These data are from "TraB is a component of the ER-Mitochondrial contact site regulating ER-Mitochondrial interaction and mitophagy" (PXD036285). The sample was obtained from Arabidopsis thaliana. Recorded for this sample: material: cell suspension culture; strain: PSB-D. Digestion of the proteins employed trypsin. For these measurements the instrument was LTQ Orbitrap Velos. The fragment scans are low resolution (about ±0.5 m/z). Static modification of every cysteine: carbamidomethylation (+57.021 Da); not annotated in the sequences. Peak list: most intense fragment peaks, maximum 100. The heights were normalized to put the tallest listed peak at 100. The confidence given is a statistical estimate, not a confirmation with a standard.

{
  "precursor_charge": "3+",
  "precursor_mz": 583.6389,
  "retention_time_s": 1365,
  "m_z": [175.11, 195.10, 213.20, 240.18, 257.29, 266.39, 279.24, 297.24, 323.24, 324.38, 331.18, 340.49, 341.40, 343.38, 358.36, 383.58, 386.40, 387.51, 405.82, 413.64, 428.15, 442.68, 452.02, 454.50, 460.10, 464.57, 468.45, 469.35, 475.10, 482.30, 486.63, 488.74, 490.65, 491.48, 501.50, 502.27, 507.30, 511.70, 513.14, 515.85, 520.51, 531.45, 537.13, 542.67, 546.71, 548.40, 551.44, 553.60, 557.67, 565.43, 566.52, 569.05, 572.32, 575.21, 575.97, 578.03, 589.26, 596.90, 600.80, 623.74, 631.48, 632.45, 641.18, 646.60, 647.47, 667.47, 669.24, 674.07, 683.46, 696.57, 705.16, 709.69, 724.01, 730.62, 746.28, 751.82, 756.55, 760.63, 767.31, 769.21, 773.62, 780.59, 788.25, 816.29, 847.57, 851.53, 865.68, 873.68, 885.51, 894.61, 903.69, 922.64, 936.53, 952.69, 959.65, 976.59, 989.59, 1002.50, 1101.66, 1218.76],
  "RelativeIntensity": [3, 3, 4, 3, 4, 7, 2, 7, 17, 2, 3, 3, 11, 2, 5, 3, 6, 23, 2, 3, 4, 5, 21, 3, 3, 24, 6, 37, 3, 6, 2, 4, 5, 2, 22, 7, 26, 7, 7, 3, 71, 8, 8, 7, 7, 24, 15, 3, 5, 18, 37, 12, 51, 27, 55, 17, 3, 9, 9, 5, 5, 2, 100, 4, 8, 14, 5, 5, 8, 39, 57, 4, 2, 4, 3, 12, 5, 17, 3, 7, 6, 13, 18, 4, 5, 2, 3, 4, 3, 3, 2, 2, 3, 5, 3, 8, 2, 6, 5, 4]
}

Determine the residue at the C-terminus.
Arginine, written R.

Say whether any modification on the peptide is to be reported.
Yes, it bears cyclisation to pyroglutamate on the N-terminus.

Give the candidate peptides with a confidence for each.
[-17.0265]-QTQQLQHELETVRR
Estimated confidence: 99%

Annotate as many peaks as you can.
175.11 -> y1+, 195.10 -> b2-H2O+, 213.20 -> b2+, 323.24 -> b3-H2O+, 331.18 -> y2+, 341.40 -> y8-H2O+++ or b3+, 387.51 -> y6++, 452.02 -> y7++, 469.35 -> b4+, 488.74 -> b8++, 520.51 -> y8++, 531.45 -> y4+, 578.03 -> precursor-H2O+++, 600.80 -> b10-H2O++, 641.18 -> y10++, 705.16 -> y11++, 788.25 -> b13++, 976.59 -> b8+

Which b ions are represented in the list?
b2, b4, b8 and b13.

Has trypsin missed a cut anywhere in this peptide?
1 in total, after R13.